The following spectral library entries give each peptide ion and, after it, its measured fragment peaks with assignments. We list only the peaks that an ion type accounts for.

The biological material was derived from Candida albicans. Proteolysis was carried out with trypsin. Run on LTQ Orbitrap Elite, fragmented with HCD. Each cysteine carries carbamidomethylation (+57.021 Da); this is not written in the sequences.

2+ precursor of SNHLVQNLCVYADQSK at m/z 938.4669
101.072	11	imm Q
110.072	62	imm H
129.103	30	y(1)-18
130.087	12	y(1)-17
136.076	18	imm Y
147.114	31	y(1)
207.114	8	int YA-28
216.135	12	y(2)-18
223.157	8	int HL-28
234.146	43	y(2)
235.109	17	int YA
251.152	14	int HL
321.132	34	b(3)-18
339.143	100	b(3)
344.195	9	y(3)-18
345.179	13	y(3)-17
362.207	13	y(3)
424.233	15	a(4)
435.202	10	b(4)-17
452.228	58	b(4)
477.233	22	y(4)
548.271	24	y(5)
551.297	30	b(5)
679.358	10	b(6)
711.335	29	y(6)
793.405	13	b(7)
810.401	10	y(7)
837.922	13	y(14)^2
906.486	9	b(8)
929.956	10	p-17^2
970.438	14	y(8)
1083.523	8	y(9)
1197.565	13	y(10)
1308.606	15	y(11)-17
1325.625	14	y(11)
1424.690	23	y(12)
1537.784	9	y(13)
Estimated probability: 0.90

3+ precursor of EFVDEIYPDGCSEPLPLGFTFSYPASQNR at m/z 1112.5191
120.082	23	imm F
136.076	16	imm Y
175.120	7	y(1)
183.150	35	int PL-28
211.145	23	int PL
243.135	9	int EI
245.078	15	int DE
249.125	10	a(2)
268.168	19	int PLG
270.110	7	int PDG
277.120	14	b(2)
358.166	10	int DEI
415.236	7	int PLGF
430.141	9	int PDGC
473.202	8	b(4)-18
491.215	9	b(4)
504.255	10	y(4)
602.250	7	b(5)-18
620.260	17	b(5)
646.216	21	int PDGCSE
672.347	100	y(6)
705.347	7	a(6)
733.343	14	b(6)
792.900	16	y(14)^2
835.413	26	y(7)
896.412	9	b(7)
922.445	43	y(8)
1069.512	32	y(9)
1170.558	31	y(10)
1317.627	9	y(11)
1318.624	9	y(11) 13C
1374.653	29	y(12)
1584.791	34	y(14)
Estimated probability: 0.99

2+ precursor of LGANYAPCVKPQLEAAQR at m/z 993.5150
136.076	9	imm Y
171.113	5	b(2)
175.120	14	y(1)
242.152	6	b(3)
243.111	9	int GAN
258.092	14	int PC
278.116	7	int NY
349.151	9	int ANY
356.195	10	b(4)
357.160	17	int PCV
406.174	9	int GANY
445.255	13	y(4)
485.258	16	int PCVK
491.263	8	a(5)
502.233	9	b(5)-17
519.259	10	b(5)
562.303	6	a(6)
573.272	12	b(6)-17
590.297	12	b(6)
698.876	29	y(12)^2
734.396	10	y(13)^2
912.494	71	y(8)
985.014	8	p-17^2
1040.591	20	y(9)
1139.667	8	y(10)
1299.700	9	y(11)
1379.724	6	y(12)-17
1396.748	100	y(12)
1467.778	17	y(13)
Estimated probability: 0.90

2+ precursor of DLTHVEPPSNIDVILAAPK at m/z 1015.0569
110.072	75	imm H
129.103	12	y(1)-18
130.087	5	y(1)-17
147.113	13	y(1)
201.124	7	a(2)
209.142	7	int HV-28
211.120	7	int TH-28
226.156	10	y(2)-18
229.119	7	b(2)
237.136	14	int HV
239.115	15	int TH
244.167	66	y(2)
315.204	19	y(3)
338.184	12	int THV
348.169	15	int HVE-18
366.178	15	int HVE
386.243	11	y(4)
396.188	6	int PPSN
439.232	26	a(4)
449.217	28	b(4)-18
467.228	97	b(4)
499.328	10	y(5)
509.276	11	int PPSNI
538.301	24	a(5)
566.297	62	b(5)
602.307	7	b(11)^2
612.411	7	y(6)
624.303	27	int PPSNID
651.310	6	b(12)-17^2
659.821	19	b(12)^2
667.345	10	a(6)
667.891	7	y(13)^2
677.330	6	b(6)-18
695.340	100	b(6)
709.356	13	b(13)^2
709.856	14	b(13)^2 13C
711.481	5	y(7)
765.897	5	b(14)^2
766.399	7	b(14)^2 13C
792.390	6	b(7)
850.478	6	y(16)^2
1090.521	6	b(10)
1237.729	8	y(12)
1318.631	12	b(12)
1334.776	76	y(13)
1417.705	8	b(13)
1445.810	6	y(14)-18
1463.818	21	y(14)
1562.885	9	y(15)
1785.948	6	b(17)
Estimated probability: 0.99

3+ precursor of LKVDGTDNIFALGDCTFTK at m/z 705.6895
120.082	100	imm F
129.103	34	y(1)-18
130.087	9	y(1)-17
133.044	7	imm C(cam)
147.114	14	y(1)
157.135	14	int AL-28
185.130	11	int AL
191.119	7	int FA-28
200.141	5	int NI-28
219.114	6	int FA
228.136	7	int NI
242.188	5	b(2)
248.162	14	y(2)
395.232	7	y(3)
496.281	6	y(4)
656.310	10	y(5)
771.338	9	y(6)
828.360	44	y(7)
843.426	23	b(8)
941.444	20	y(8)
956.510	19	b(9)
1012.482	17	y(9)
1159.559	14	y(10)
1174.620	7	b(11)
Estimated probability: 0.99

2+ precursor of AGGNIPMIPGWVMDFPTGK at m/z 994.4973
120.082	17	imm F
129.067	19	b(2)
129.103	17	y(1)-18
147.114	9	y(1)
159.093	38	imm W
172.073	13	int GN
186.089	13	b(3)
201.106	25	int PM-28
204.136	11	y(2)
217.135	9	int FP-28
229.101	73	int PM
245.129	8	int FP
272.137	14	a(4)
283.108	8	b(4)-17
300.132	92	b(4)
341.163	23	int PGW
342.186	31	int IPM
385.222	66	a(5)
396.191	31	b(5)-17
402.237	42	y(4)
413.217	58	b(5)
440.233	19	int PGWV
549.306	38	y(5)
571.274	12	int PGWVM
624.284	15	b(7)-17
641.309	23	b(7)
664.332	14	y(6)
686.301	26	int PGWVMD
726.405	8	a(8)
754.400	17	b(8)
795.376	24	y(7)
894.449	13	y(8)
1234.600	100	y(11)
1347.691	10	y(12)
1575.779	50	y(14)
Estimated probability: 0.99